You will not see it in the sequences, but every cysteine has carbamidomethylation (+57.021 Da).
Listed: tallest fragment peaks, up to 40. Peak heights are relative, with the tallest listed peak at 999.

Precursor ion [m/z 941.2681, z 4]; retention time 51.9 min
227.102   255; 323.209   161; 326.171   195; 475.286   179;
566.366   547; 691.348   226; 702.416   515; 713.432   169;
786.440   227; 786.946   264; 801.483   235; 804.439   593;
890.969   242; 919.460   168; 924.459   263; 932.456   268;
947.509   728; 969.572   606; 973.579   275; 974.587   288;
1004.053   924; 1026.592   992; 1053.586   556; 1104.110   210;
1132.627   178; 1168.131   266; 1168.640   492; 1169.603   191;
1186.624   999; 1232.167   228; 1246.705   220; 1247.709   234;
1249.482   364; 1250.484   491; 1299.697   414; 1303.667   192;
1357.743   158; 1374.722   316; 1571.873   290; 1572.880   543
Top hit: ASPVQHALPSSLSVPHTAILVTGAQLCGPAVNLSQIK (high, 99%)
Molecular formula: C166H277N47O50S | Explained intensity: 64% | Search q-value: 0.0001 | Source protein: Capping protein-inhibiting regulator of actin dynamics (CRACD, Q6ZU35) | Protein's organism: Homo sapiens | Order not shown by the fragments: A1-H6, P9-V14, P15-A18, P29-A30, N32-L33, S34-K37
Interpreted peaks:
mz,ion
1186.624,y_11
1026.592,y_10
1004.053,b_20^2
947.509,b_19^2
969.572,y_9
804.439,b_8
1053.586,b_21^2
702.416,y_6
1168.640,b_24^2 13C
1299.697,y_12
1374.722,b_14
1571.873,y_31^2
1168.131,b_24^2
890.969,b_18^2
801.483,y_7
1232.167,b_25^2
691.348,b_7
1104.110,b_22^2
1169.603,y_11-17
475.286,y_4
1132.627,b_23^2

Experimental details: The analysed material came from Homo sapiens. The sample: strain: HEK-293T; material: cells; genotype: Flag-CDK4 overexpression; treatment: anti-Flag immunoprecipitation; time: 48 h after transfection; extract: Flag M2-agarose pull-down, SDS-PAGE. For digestion, trypsin was used. Tandem mass spectra were obtained on Orbitrap Fusion Lumos by means of HCD fragmentation.